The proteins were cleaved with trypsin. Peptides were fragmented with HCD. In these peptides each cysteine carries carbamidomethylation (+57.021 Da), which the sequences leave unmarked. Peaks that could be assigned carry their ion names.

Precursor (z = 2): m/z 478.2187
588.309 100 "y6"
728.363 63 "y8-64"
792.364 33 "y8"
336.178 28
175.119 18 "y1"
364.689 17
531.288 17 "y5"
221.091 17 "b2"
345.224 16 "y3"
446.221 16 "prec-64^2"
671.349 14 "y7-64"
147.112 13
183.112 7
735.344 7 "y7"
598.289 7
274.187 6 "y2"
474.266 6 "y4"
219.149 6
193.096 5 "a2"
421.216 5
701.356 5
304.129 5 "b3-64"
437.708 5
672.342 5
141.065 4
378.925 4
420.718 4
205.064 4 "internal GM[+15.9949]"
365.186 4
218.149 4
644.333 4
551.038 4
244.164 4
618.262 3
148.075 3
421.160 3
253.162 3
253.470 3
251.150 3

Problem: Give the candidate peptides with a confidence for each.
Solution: YGM[+15.9949]GGEAVR
Estimated confidence: 99%